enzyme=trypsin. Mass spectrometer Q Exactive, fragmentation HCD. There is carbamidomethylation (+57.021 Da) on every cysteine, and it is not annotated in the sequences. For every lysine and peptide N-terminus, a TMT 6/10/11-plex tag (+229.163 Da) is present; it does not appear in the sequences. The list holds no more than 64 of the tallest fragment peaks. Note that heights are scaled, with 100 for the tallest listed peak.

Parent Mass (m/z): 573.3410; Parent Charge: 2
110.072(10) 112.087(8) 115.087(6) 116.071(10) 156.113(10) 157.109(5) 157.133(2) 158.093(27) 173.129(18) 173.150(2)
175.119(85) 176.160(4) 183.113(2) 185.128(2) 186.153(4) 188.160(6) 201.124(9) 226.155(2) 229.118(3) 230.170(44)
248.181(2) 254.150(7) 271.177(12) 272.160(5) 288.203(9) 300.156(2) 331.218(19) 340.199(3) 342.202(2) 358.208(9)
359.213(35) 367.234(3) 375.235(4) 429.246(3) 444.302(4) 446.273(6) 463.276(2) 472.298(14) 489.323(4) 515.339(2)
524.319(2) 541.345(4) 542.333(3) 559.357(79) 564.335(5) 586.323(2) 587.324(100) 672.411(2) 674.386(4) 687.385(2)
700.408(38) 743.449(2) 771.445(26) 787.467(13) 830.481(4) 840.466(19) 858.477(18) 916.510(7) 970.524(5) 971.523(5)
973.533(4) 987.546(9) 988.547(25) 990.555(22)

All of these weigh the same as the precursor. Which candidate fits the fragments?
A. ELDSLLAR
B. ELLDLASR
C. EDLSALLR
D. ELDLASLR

Candidate D: ELDLASLR.

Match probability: 99%
Peak labels: y1 175.119, y2 288.203, y3 375.235, y4 446.273, y5 559.357, y6 674.386, y7 787.467, b1 359.213, b2 472.298, b3 587.324, b4 700.408, b5 771.445, b6 858.477, y1-H2O 157.109, y1-NH3 158.093, y2-NH3 271.177, y3-NH3 358.208, y4-NH3 429.246, y5-H2O 541.345, y5-NH3 542.333, b6-H2O 840.466, a1 331.218, a2 444.302, a4 672.411, a5 743.449, a6 830.481, p-H2O++ 564.335, LA-CO internal 157.133, SL-CO internal 173.129, SL-H2O internal 183.113, LA internal 185.128, SL internal 201.124, LD internal 229.118, LAS-H2O internal 254.150, LAS internal 272.160, DLA internal 300.156, LDL internal 342.202, Imm-R-NH3 112.087, whole tag 230.170